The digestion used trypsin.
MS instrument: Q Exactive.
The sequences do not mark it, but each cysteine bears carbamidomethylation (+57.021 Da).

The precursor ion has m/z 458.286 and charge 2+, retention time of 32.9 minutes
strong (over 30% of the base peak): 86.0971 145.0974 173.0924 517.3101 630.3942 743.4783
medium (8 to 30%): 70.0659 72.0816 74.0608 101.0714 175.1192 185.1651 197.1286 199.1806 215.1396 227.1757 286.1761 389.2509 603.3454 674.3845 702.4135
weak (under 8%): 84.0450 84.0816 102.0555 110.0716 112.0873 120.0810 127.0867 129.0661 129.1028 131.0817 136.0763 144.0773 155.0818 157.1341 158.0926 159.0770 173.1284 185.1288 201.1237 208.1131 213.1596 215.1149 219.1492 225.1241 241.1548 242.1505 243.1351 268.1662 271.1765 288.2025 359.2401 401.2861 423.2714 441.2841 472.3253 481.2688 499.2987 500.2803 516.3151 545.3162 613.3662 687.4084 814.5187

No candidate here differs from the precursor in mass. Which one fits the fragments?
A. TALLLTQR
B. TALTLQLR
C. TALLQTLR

C, that is, TALLQTLR. In terms of matched b and y ions, the counts are 7 for A, 7 for B and 9 for C.

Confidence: 0.99
Peak identities:
y1: 175.1192
y2: 288.2025
y3: 389.2509
y4: 517.3101
y5: 630.3942
y6: 743.4783
y7: 814.5187
b2: 173.0924
b3: 286.1761
y1-NH3: 158.0926
y2-NH3: 271.1765
y4-H2O: 499.2987
y4-NH3: 500.2803
y5-NH3: 613.3662
b2-H2O: 155.0818
b3-H2O: 268.1662
a1: 74.0608
a2: 145.0974
int(AL-CO): 157.1341
int(AL): 185.1288
int(TL-H2O): 197.1286
int(LL-CO): 199.1806
int(TL): 215.1396
int(LL): 227.1757
int(LQ): 242.1505
immonium Q-NH3: 84.0450
immonium L/I: 86.0971
immonium Q: 101.0714
immonium R-NH3: 112.0873